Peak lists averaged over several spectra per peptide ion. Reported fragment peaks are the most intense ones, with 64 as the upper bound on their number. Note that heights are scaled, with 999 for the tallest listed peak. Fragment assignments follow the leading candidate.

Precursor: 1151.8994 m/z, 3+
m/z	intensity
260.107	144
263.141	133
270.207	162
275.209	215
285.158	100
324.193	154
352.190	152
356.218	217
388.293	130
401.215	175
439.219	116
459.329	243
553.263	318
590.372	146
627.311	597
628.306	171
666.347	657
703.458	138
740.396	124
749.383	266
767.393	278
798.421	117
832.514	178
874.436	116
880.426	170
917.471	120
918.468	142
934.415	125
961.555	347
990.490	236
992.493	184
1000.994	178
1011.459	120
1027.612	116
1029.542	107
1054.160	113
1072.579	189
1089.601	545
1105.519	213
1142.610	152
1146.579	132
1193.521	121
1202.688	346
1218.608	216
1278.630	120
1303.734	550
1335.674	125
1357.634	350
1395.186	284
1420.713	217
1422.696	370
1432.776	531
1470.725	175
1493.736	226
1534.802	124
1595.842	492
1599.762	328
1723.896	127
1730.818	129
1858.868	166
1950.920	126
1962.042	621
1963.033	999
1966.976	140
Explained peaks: 275.209 y2; 388.293 y3; 459.329 y4; 590.372 y5; 703.458 y6; 1089.601 y9; 1202.688 y10; 1303.734 y11; 1432.776 y12; 1595.842 y13; 798.421 y13++; 1723.896 y14; 992.493 y16++; 1278.630 y21++; 324.193 b3; 439.219 b4; 553.263 b5; 666.347 b6; 767.393 b7; 1357.634 b12; 1470.725 b13; 1599.762 b14; 1730.818 b15; 1858.868 b16; 1011.459 b17++; 1072.579 y9-NH3; 1966.976 y16-NH3; 749.383 b7-H2O; 880.426 b8-H2O; 260.107 internal MQ
Peptide matches:
  Q(pyro)VLDNLTMEKSDLEMQYETLQEELMALKK [99%]
Modified residues: cyclisation to pyroglutamate on Q1
Molecular formula: C149H245N35O52S3
Monoisotopic mass: 3452.6765 Da
Order not fixed by the main ion series: Q1-L3, E9-D12, Q21-E23

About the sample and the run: This one is from Escherichia coli. Dissociation method: HCD.